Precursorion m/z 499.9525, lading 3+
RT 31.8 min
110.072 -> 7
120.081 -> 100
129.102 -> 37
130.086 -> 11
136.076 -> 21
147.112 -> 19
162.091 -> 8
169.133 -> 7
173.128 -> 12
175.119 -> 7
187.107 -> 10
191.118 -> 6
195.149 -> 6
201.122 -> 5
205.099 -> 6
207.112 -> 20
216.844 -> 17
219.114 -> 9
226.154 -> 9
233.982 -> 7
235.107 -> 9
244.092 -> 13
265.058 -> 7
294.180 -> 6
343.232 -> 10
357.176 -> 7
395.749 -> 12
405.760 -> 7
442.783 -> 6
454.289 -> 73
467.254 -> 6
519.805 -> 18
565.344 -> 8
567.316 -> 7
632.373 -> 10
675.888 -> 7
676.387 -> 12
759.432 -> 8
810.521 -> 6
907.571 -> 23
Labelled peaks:
y3	343.23
y7	810.52
y7²⁺	405.76
y8	907.57
y8²⁺	454.29
y11²⁺	632.37
y12²⁺	675.89
b2	235.11
y10-NH3²⁺	567.32
a2	207.11
SL-CO internal	173.13
SL internal	201.12
KP internal	226.15
QD internal	244.09
LQD internal	357.18
PPNKK internal	565.34
imm(F)	120.08
Peptide call: FSLQDPPNKKPKV
Confidence: highly likely
Mods: none
Chemical formula: C69H112N18O19
Calculated mass: 1496.8351 Da
Source protein: UDP-glucose 6-dehydrogenase (Ugdh, O70475)
Protein's organism: Mus musculus
Order not fixed by the main ion series: L3-D5, P7-K10, P11-V13

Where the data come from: Sample source (organism): Mus musculus. Conditions of this sample: strain: NRAS-mutated mouse melanoma cells; material: cultured melanoma cells; medium: HAM F-12 with 10% fetal bovine serum; extract: anti-ARAF immunoprecipitation, on-bead tryptic digest. Protein cleavage by trypsin. Instrument: Q Exactive HF-X; fragmentation: HCD.